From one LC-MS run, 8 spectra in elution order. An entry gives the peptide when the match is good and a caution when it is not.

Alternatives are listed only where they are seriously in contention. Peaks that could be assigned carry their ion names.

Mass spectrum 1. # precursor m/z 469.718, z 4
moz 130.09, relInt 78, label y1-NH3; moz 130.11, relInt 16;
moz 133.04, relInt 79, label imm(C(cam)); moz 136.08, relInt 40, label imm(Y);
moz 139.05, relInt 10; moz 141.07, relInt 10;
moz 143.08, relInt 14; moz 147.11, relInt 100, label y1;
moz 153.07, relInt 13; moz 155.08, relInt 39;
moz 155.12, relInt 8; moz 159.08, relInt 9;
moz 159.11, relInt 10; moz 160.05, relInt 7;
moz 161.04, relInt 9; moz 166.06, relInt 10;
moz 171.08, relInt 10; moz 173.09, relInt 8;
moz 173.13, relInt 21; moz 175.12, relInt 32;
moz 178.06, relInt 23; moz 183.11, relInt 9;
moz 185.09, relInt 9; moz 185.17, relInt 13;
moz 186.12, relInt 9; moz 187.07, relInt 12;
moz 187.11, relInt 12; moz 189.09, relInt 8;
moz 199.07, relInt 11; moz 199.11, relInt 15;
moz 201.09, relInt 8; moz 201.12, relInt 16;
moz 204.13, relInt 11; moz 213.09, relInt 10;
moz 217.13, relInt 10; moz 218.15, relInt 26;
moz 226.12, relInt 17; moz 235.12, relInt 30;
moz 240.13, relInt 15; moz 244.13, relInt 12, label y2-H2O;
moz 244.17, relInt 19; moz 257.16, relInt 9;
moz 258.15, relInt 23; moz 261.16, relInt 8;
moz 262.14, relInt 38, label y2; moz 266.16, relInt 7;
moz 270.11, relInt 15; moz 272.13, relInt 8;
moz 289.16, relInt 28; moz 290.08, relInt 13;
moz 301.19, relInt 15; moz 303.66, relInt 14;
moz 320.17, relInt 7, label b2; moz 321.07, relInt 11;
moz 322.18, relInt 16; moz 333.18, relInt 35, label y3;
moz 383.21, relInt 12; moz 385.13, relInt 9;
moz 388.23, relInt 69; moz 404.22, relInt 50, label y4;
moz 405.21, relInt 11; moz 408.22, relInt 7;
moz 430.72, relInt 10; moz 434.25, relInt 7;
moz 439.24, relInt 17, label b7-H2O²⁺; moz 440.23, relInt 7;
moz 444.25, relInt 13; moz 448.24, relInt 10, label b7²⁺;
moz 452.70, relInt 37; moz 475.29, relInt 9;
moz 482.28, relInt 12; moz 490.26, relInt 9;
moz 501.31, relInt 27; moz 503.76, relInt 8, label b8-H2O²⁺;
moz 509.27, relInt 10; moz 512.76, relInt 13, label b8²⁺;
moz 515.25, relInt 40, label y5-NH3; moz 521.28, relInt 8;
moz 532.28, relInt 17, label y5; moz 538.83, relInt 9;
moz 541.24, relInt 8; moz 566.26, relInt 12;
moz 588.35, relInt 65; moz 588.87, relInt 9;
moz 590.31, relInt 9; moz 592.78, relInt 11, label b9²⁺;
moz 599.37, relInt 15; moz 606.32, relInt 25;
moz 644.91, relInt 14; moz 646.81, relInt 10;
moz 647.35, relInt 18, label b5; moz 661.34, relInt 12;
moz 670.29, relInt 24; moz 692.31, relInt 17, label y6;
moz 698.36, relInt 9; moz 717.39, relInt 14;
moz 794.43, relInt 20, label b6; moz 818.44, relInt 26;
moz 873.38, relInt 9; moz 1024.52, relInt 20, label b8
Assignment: RYK[+57.0215]AAFTEC[+57.0215]C[+57.0215]QAADK
Posterior probability: 65%
Alternatives: [+57.0215]-RYKAAFTEC[+57.0215]C[+57.0215]QAADK 5%
The site of the modification is ambiguous.
Neutral mass: 1874.843 Da

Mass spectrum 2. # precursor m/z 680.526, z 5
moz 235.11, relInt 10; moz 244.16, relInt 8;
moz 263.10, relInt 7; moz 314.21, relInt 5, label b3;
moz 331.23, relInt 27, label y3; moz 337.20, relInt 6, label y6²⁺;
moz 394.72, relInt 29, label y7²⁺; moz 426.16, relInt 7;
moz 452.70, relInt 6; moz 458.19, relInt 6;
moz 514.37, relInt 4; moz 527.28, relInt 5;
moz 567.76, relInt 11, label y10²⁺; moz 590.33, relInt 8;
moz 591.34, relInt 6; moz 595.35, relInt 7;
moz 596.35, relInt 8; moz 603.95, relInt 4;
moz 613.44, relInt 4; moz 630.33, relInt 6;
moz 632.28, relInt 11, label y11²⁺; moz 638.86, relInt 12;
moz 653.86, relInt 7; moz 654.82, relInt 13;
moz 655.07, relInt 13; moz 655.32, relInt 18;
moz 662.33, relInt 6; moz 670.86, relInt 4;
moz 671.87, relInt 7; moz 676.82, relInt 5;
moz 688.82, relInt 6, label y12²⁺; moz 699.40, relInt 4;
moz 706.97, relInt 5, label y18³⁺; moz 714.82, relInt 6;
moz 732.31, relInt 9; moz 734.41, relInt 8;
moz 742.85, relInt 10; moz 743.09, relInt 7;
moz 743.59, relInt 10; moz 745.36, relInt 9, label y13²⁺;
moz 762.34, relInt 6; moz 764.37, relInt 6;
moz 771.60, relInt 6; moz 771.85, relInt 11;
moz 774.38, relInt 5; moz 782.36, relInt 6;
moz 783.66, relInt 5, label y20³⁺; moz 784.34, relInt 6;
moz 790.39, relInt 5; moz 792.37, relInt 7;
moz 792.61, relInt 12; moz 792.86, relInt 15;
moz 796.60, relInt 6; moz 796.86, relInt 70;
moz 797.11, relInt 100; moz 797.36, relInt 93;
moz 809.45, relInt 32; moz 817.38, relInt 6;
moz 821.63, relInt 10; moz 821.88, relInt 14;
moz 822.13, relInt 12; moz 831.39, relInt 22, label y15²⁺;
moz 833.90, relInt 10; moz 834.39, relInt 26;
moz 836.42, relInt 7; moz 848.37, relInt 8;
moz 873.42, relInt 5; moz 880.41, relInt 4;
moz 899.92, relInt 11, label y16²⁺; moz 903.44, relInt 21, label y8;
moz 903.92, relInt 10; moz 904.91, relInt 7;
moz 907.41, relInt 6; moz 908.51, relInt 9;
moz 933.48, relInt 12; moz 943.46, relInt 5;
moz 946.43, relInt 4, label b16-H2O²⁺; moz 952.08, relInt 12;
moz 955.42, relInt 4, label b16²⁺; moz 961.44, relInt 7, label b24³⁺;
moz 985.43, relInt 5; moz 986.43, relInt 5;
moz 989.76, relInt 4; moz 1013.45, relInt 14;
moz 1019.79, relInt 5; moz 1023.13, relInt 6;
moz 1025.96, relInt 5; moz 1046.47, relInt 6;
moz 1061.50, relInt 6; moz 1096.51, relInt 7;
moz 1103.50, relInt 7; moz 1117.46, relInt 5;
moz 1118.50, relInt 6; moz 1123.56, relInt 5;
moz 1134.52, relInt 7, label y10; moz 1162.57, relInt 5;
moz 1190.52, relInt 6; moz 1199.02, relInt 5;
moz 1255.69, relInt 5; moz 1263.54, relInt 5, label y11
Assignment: LVTDLTK[+43.0058]VHTEC[+57.0215]C[+57.0215]HGDLLEC[+57.0215]ADDRADLAK
Posterior probability: 50%
Alternatives: [+43.0058]-LVTDLTKVHTEC[+57.0215]C[+57.0215]HGDLLEC[+57.0215]ADDRADLAK 30%
The site of the modification is ambiguous.
Neutral mass: 3397.594 Da

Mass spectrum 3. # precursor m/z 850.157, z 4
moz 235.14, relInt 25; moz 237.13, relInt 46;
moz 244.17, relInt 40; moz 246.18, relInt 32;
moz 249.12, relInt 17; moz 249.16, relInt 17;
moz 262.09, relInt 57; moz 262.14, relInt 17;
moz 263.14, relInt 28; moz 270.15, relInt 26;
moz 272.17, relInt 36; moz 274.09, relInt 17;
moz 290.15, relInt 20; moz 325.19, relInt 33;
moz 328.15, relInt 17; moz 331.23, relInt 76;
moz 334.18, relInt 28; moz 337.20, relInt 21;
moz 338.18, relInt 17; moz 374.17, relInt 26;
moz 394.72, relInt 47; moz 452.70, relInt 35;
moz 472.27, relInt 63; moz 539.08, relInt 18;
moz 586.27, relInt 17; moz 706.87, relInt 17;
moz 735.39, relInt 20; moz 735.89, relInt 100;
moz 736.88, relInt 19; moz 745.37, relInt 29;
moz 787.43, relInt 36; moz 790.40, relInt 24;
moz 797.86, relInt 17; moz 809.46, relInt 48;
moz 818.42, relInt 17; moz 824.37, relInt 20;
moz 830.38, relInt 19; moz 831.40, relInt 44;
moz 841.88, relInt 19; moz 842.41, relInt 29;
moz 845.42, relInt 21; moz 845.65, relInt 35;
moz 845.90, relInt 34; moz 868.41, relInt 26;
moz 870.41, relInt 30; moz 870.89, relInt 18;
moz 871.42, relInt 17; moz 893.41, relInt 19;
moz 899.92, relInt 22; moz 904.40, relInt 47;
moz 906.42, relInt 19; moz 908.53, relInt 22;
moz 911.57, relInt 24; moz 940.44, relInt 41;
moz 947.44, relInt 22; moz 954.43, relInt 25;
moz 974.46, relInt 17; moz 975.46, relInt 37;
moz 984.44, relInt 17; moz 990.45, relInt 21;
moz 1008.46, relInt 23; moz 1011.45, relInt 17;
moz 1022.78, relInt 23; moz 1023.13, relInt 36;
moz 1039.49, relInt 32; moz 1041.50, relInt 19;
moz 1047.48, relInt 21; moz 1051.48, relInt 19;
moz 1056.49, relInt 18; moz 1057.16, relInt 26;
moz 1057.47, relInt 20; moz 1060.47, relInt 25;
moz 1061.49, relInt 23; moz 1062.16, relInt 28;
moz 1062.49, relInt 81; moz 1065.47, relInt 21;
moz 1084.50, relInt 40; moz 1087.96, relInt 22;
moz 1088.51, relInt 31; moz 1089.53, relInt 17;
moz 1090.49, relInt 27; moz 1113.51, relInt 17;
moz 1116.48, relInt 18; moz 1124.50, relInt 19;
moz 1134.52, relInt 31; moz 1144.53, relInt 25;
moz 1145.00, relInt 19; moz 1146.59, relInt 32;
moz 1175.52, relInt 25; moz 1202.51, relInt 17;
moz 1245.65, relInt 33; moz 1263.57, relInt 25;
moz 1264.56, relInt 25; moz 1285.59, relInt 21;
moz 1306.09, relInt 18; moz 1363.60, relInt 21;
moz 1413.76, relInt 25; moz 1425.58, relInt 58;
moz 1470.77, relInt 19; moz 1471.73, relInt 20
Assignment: no confident match
Neutral mass: 3396.599 Da

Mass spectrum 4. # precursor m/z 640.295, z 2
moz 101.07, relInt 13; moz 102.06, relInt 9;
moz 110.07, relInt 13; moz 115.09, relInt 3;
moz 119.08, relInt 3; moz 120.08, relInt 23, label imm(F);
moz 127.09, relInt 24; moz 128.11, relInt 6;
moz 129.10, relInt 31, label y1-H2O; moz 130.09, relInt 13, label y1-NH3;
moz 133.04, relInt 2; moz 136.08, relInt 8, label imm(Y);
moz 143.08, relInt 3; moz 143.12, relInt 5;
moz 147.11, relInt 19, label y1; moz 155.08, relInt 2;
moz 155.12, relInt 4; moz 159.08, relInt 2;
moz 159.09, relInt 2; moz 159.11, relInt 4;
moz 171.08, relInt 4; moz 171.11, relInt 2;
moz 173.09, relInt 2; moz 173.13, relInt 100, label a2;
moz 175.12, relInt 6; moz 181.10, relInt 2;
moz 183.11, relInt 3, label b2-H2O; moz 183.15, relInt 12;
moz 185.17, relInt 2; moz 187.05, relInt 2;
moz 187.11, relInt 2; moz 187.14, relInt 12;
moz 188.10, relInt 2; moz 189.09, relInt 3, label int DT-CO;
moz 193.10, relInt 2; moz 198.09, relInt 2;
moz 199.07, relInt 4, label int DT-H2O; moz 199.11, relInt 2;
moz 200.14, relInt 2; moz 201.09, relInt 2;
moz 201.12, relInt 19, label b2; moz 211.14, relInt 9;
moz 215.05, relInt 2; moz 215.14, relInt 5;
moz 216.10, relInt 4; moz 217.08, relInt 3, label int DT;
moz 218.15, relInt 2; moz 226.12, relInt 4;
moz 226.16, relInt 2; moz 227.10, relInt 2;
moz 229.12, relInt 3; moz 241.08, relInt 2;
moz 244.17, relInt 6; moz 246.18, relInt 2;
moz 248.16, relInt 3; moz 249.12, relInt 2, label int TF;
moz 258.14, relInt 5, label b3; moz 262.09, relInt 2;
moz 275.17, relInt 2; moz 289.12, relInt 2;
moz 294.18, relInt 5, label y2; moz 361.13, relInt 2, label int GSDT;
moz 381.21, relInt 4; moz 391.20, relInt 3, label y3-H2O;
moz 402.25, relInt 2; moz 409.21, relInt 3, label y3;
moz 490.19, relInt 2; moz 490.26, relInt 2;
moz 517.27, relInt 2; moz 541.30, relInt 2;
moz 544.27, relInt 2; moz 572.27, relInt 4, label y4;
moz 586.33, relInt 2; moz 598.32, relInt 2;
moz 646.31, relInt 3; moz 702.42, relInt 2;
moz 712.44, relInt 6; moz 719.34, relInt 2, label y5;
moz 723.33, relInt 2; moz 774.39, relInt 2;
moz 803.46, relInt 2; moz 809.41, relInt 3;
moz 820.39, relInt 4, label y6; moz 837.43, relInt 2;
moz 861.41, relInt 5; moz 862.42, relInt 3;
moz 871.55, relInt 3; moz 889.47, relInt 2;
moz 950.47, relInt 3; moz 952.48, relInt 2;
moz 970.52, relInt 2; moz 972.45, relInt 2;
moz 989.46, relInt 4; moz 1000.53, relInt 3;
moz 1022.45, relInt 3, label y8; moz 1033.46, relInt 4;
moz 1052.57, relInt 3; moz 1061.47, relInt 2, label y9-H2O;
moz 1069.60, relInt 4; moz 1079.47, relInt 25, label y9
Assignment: TVGSDTFYS[+27.9949]FK
Posterior probability: 90%
Alternatives: none close
Formula: C59H82N12O20
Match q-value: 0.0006
Protein match: Kininogen-1 (KNG1, P01042)
Residues: 65-75
Neutral mass: 1278.575 Da
Order not fixed by the main ion series: T1-V2, S4-D5

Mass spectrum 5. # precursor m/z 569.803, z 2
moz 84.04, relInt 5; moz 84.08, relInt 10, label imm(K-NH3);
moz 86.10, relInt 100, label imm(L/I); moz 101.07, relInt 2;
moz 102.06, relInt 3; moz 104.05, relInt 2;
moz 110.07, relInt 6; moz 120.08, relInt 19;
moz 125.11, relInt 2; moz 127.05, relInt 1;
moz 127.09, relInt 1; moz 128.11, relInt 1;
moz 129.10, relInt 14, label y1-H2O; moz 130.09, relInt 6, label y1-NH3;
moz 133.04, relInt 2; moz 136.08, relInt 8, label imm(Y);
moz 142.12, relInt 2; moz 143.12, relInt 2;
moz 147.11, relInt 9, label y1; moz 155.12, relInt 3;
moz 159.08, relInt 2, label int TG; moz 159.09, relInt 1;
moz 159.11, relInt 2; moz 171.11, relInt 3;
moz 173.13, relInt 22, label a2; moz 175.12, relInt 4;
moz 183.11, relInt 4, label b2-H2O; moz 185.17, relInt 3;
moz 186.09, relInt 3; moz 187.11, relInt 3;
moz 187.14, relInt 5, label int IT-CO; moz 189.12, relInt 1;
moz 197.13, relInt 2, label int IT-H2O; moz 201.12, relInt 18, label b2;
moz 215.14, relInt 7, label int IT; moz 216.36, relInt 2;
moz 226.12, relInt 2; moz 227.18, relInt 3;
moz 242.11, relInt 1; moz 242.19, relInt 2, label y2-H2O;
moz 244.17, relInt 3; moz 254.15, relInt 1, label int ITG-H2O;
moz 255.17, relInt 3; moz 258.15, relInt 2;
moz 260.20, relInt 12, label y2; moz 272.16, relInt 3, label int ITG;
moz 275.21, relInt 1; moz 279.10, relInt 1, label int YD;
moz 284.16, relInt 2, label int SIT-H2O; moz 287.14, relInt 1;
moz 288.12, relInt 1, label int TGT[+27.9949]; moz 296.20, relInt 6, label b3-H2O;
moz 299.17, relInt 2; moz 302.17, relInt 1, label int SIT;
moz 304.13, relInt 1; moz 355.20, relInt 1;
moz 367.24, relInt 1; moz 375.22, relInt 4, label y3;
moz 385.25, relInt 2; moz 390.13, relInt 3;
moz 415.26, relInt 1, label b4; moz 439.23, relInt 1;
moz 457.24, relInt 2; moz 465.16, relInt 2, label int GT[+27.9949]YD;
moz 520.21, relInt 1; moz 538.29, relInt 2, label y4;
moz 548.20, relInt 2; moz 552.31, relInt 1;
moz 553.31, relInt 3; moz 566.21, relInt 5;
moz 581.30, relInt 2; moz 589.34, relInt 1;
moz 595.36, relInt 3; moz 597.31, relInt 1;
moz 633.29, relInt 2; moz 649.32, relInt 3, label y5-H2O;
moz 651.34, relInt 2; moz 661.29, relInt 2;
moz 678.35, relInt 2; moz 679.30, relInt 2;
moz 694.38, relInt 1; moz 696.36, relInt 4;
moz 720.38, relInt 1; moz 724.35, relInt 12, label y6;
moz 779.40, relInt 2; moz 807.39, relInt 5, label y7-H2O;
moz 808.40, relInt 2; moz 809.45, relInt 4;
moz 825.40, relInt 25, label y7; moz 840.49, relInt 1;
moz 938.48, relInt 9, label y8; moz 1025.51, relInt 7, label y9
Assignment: LSITGT[+27.9949]YDLK
Posterior probability: 85%
Alternatives: none close
Formula: C51H83N11O18
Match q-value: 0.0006
Protein match: Alpha-1-antitrypsin (SERPINA1, P01009)
Residues: 315-324
Neutral mass: 1137.591 Da
Order not fixed by the main ion series: G5-T6

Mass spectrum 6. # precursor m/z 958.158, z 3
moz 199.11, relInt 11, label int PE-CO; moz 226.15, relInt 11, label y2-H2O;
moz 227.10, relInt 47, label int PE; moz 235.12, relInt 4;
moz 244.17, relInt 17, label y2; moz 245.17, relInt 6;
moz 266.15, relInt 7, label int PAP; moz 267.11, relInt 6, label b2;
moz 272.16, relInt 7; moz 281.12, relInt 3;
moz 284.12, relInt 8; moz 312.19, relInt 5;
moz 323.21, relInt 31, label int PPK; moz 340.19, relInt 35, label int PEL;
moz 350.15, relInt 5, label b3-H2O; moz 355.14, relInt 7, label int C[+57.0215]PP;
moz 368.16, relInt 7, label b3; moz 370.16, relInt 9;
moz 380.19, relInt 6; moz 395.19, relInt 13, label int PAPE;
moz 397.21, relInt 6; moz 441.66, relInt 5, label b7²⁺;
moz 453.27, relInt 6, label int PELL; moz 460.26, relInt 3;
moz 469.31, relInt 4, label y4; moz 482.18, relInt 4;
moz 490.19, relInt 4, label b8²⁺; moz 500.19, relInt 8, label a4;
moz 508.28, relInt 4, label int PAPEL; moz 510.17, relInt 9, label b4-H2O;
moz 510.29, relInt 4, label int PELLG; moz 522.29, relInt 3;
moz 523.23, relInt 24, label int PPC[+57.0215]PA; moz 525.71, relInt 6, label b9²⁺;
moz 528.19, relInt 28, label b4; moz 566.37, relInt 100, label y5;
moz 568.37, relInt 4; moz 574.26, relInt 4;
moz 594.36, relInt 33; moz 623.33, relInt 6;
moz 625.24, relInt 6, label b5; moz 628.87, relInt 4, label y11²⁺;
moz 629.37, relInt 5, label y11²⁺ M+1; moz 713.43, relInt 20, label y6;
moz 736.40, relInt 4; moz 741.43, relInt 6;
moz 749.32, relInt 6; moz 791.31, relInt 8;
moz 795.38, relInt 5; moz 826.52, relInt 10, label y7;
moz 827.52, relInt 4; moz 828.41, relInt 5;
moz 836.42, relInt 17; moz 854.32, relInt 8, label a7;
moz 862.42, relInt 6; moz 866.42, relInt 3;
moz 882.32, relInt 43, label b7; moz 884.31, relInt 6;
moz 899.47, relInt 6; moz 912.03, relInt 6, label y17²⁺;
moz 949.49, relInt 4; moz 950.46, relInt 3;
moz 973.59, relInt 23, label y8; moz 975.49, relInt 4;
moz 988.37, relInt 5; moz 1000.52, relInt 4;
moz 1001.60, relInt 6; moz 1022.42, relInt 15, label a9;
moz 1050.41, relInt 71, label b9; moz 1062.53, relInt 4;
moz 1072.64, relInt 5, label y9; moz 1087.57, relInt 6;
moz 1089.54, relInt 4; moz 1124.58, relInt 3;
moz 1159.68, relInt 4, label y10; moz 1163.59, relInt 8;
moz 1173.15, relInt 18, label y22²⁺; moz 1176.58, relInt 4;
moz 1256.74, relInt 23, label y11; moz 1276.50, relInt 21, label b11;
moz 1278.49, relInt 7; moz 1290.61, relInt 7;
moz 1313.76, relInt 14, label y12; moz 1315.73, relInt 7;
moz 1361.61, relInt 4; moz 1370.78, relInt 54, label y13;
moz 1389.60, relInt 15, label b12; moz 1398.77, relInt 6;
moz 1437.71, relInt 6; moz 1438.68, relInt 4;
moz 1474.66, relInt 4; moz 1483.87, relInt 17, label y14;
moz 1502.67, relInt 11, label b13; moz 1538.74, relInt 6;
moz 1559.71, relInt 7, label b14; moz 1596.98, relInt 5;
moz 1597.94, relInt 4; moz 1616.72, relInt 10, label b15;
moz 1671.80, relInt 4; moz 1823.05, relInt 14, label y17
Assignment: T[+27.9949]HTC[+57.0215]PPC[+57.0215]PAPELLGGPSVFLFPPKPK
Posterior probability: 50%
Alternatives: [+27.9949]-THTC[+57.0215]PPC[+57.0215]PAPELLGGPSVFLFPPKPK 35%
The site of the modification is ambiguous.
Neutral mass: 2871.452 Da

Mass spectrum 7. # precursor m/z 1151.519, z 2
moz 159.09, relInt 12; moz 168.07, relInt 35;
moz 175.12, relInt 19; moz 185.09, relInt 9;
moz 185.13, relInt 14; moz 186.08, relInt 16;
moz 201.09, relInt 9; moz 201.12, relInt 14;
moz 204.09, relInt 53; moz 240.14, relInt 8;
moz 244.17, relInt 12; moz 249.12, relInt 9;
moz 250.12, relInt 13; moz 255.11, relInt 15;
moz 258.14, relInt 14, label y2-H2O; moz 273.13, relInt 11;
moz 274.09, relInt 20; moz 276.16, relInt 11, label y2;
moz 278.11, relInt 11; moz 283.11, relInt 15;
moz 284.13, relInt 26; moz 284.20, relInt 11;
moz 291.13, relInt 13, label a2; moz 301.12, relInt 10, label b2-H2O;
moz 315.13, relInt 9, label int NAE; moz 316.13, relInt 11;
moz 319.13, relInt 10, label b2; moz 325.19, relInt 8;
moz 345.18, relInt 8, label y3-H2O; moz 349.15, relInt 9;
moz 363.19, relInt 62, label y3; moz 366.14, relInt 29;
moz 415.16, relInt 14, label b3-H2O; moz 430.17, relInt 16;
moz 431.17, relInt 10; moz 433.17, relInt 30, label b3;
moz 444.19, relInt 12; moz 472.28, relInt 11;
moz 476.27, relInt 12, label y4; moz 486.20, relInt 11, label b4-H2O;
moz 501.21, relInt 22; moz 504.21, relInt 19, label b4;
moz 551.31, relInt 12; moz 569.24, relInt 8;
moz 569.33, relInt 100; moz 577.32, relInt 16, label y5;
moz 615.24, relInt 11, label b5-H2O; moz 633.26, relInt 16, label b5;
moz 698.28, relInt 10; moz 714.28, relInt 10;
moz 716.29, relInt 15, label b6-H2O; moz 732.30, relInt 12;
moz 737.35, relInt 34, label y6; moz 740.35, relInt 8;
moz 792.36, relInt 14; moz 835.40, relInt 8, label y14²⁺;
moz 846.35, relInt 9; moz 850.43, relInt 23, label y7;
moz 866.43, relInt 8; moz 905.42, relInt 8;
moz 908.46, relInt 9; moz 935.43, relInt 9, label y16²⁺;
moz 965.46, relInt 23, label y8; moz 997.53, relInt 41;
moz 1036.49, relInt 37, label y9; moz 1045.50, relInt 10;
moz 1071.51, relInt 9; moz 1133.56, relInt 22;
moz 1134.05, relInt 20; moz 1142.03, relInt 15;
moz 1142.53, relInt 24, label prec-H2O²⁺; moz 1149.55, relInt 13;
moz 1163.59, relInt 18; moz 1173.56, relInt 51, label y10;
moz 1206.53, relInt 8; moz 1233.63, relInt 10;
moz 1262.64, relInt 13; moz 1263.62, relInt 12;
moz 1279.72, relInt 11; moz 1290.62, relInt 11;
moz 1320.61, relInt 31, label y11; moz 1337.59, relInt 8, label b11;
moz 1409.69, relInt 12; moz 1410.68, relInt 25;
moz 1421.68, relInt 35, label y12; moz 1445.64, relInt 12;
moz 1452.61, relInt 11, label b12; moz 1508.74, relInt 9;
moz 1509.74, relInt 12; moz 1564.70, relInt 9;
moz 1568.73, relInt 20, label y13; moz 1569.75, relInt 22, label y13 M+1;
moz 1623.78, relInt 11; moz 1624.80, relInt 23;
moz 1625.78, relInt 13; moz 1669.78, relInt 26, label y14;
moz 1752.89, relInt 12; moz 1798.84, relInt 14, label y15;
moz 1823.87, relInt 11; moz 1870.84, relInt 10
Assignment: [+42.0106]-EFNAETFTFHADIC[+57.0215]TLSEK
Posterior probability: 70%
Alternatives: none close
Neutral mass: 2301.023 Da

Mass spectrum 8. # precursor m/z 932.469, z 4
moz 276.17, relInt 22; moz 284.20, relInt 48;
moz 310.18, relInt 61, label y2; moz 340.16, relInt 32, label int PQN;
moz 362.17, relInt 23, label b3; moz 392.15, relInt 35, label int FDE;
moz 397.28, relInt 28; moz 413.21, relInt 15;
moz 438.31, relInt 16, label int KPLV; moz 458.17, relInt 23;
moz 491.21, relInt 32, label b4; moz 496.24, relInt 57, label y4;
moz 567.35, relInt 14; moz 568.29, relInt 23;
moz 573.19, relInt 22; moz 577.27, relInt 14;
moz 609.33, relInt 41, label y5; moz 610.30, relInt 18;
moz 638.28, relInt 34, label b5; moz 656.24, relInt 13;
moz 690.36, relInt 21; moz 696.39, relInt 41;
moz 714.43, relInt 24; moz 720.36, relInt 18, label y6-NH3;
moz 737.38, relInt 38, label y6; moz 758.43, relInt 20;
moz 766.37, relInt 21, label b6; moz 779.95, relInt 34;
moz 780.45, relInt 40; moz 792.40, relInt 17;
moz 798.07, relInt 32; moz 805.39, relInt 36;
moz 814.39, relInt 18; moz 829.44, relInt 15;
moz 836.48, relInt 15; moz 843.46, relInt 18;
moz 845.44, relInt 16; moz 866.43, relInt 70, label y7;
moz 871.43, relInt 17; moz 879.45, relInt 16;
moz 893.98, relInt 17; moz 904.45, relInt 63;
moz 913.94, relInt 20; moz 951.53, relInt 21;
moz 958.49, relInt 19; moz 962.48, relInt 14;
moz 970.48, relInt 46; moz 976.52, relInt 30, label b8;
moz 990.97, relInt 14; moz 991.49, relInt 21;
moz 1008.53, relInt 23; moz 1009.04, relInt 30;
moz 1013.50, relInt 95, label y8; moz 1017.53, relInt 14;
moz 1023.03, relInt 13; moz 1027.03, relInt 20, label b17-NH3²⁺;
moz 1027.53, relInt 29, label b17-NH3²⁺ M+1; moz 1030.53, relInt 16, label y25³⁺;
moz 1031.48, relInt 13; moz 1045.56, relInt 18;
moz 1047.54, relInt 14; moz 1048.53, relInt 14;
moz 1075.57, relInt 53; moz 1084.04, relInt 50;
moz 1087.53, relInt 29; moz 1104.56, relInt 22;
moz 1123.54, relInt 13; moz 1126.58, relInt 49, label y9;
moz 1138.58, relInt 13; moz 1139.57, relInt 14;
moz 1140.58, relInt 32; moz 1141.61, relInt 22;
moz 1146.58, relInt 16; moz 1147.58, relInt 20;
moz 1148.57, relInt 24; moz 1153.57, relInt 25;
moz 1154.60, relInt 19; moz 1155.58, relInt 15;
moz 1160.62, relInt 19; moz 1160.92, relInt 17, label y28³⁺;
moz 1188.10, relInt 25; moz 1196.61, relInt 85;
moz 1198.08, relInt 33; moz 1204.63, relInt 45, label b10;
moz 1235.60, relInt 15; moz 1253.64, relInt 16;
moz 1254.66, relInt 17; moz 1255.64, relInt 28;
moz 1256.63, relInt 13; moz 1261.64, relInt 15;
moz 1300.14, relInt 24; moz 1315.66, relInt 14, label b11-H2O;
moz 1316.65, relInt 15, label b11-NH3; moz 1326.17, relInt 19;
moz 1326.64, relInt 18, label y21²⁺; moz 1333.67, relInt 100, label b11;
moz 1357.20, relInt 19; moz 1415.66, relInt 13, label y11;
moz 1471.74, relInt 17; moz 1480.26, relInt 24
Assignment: VFDEFKPLVEEPQNLIK[+43.0058]QNC[+57.0215]ELFEQLGEYK
Posterior probability: 85%
Alternatives: none close
Formula: C169H256N40O53S
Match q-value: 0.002
Protein match: Albumin (ALB, P02768)
Residues: 397-426
Neutral mass: 3725.847 Da
Order not fixed by the main ion series: V1-F2, P7-L8, P12-N19, C20-E21, G27-E28, Y29-K30

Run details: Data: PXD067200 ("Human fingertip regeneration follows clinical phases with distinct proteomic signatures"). Taxon: Homo sapiens. Sample details: material: wound fluid; clinical group: fingertip amputation wound; treatment: silicone finger cap. Digestion of the proteins employed trypsin. Instrument for these spectra: Q Exactive HF.